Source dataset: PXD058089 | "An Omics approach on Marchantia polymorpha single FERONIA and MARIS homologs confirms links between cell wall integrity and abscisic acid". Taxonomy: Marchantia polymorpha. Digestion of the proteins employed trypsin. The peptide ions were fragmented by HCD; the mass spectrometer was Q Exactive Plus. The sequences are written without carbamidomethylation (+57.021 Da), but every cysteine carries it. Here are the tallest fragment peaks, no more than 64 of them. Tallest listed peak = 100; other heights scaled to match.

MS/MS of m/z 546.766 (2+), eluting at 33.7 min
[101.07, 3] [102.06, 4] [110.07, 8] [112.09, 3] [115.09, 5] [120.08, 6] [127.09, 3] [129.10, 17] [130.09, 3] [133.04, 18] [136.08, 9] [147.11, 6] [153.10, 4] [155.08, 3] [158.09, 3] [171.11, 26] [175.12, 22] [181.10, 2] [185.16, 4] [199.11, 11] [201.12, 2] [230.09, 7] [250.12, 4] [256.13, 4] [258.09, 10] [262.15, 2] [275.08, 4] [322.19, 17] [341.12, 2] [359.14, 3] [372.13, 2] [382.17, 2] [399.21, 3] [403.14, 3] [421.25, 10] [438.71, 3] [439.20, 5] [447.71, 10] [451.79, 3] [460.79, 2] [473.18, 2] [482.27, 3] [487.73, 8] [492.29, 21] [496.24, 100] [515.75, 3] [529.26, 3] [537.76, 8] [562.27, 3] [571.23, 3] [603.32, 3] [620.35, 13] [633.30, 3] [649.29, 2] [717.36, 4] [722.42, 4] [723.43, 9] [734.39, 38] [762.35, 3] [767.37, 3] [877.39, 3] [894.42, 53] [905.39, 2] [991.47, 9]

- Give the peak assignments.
  - 175.12: y(1) +R
- 322.19: y(2) +F
- 421.25: y(3) +V
- 492.29: y(4) +A
- 620.35: y(5) +Q
- 734.39: y(6) +N
- 894.42: y(7) +C
- 447.71: y(7)(2+)
- 991.47: y(8) +P
- 496.24: y(8)(2+)
- 199.11: b(2) +TP
- 359.14: b(3) +C
- 473.18: b(4) +N
- 158.09: y(1)-17
- 603.32: y(5)-17
- 717.36: y(6)-17
- 877.39: y(7)-17
- 439.20: y(7)-17(2+)
- 487.73: y(8)-17(2+)
- 181.10: b(2)-18
- 341.12: b(3)-18
- 171.11: a(2)
- 537.76: prec-18(2+)
- 230.09: PC-28 internal
- 258.09: PC internal
- 275.08: CN internal
- 372.13: PCN internal
- 403.14: CNQ internal
- 571.23: PCNQA internal
- 101.07: imm Q
- 112.09: imm R-17
- 120.08: imm F
- 133.04: imm C(cam)

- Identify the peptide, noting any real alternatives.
  TPCNQAVFR, confident, 99%

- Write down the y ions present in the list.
  y1, y2, y3, y4, y5, y6, y7 and y8.

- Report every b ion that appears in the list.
  b2, b3 and b4.